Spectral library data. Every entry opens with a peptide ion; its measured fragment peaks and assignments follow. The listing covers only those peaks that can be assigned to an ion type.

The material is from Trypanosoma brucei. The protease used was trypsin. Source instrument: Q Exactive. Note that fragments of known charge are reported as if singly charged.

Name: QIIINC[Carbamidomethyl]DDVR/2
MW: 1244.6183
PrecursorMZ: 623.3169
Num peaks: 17
101.072 225 a(1)
175.119 376 y(1)
200.139 48 IN-CO internal
214.155 513 a(2)
224.139 247 b(2)-H2O
228.135 59 IN internal
242.150 306 b(2)
274.188 678 y(2)
337.224 115 b(3)-H2O
389.211 69 y(3)
614.316 170 p-H2O++
664.272 129 y(5)
761.287 116 y(6)-NH3
778.313 814 y(6)
891.399 655 y(7)
954.429 85 b(8)-H2O
1004.484 999 y(8)
Probability: 0.99

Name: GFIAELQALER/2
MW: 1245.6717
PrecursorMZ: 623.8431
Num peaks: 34
101.072 32 imm Q
102.056 28 imm E
120.081 284 imm F
157.134 61 IA-CO internal
158.093 15 y(1)-NH3
173.093 14 AE-CO internal
175.119 173 y(1)
177.103 282 a(2)
185.129 84 IA internal
201.087 52 AE internal
205.098 266 b(2)
215.140 27 EL-CO internal
242.151 30 LQ internal
243.134 16 EL internal
304.162 73 y(2)
313.187 25 LQA internal
314.172 62 IAE internal
318.182 220 b(3)
353.183 16 ELQ-H2O internal
371.191 20 ELQ internal
389.219 47 b(4)
417.247 65 y(3)
442.229 18 AELQ internal
488.284 190 y(4)
490.270 27 a(5)
518.260 32 b(5)
598.333 23 y(5)-H2O
599.319 50 y(5)-NH3
616.343 298 y(5)
729.427 454 y(6)
858.469 559 y(7)
912.480 25 y(8)-NH3
929.506 999 y(8)
1042.592 134 y(9)
Probability: 0.99